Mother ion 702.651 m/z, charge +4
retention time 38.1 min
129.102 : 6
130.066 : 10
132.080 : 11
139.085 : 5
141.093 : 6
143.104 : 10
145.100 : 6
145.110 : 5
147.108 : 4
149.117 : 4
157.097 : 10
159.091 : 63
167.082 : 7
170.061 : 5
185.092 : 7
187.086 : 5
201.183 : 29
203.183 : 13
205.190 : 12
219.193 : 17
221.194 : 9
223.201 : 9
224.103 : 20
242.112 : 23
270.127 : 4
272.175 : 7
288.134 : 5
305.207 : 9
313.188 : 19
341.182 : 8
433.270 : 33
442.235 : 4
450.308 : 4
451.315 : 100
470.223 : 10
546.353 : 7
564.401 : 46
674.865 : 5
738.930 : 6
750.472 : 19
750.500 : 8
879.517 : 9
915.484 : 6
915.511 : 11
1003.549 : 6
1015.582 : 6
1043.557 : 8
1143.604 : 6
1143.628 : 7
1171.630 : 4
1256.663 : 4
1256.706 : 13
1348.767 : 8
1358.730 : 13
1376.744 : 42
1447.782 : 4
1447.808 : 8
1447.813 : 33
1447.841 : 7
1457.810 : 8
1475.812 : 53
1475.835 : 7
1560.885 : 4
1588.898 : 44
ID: (+304.21)-QLSSSGRPTASVIPSGVEWIK(+304.21) (prob. 99%)
Chemical formula: C111[13C]14H207N33[15N]2O37; Monoisotopic mass: 2806.5803 Da; Matched intensity: 64%; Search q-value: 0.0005; Source protein: FAD/NAD(P)-binding domain-containing protein (CBLIF, A0ABI7X8H4); Taxon: Felis catus; Observed mass: 2806.575 Da
What each peak is:
* 451.315 = y1
* 564.401 = y2
* 750.472 = y3
* 879.517 = y4
* 433.270 = b1
* 546.353 = b2
* 1376.744 = b11
* 1475.812 = b12
* 1588.898 = b13
* 915.511 = b16++
* 1003.549 = b7-NH3
* 1358.730 = b11-H2O
* 1457.810 = b12-H2O
* 1447.813 = a12
* 129.102 = int(GV-CO)
* 157.097 = int(GV)
* 167.082 = int(PS-H2O)
* 185.092 = int(PS)
* 224.103 = int(PSG-H2O)
* 242.112 = int(PSG)
* 341.182 = int(PSGV)
* 470.223 = int(PSGVE)
* 159.091 = W immonium

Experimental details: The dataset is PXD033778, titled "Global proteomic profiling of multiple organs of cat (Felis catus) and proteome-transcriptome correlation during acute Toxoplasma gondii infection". The analysed material came from Felis catus. Sample details: time: 7 days post-infection. Digestion protease: trypsin. Mass spectrometer: TripleTOF 5600.